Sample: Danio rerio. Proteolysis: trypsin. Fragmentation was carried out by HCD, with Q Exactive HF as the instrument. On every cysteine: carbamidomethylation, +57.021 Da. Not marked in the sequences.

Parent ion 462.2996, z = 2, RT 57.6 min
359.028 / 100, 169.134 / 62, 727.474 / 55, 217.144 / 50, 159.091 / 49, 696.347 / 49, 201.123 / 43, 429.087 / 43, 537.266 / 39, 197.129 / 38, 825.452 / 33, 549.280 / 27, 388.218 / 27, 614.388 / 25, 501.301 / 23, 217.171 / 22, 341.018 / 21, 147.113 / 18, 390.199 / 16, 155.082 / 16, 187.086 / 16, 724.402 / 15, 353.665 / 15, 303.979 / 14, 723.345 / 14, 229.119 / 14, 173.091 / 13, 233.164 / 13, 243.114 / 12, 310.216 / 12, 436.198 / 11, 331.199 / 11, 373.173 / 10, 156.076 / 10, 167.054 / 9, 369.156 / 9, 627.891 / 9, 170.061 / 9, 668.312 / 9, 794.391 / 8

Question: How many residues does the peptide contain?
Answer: It has 9 residues.

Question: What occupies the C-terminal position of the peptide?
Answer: That is lysine (K).

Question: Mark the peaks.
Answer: y1 at 147.11, a2 at 169.13, b2 at 197.13, b3 at 310.22, y3 at 331.20, y4 at 388.22, y5 at 501.30, y6 at 614.39, y7 at 727.47

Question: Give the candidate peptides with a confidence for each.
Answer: PVIILGPSK
Confidence: 0.99

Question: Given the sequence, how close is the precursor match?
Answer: Theoretical m/z = 462.2999, thus error = -0.5 ppm.

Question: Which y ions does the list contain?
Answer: y1, y3, y4, y5, y6 and y7.

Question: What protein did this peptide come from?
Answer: Disks large homolog 4 (dlg4, Q6R005), residues 612 to 620 (shared; other genes: 1).

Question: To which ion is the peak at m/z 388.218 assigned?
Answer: At m/z 388.218: y4, corresponding to the last 4 residues (GPSK), charge 1+.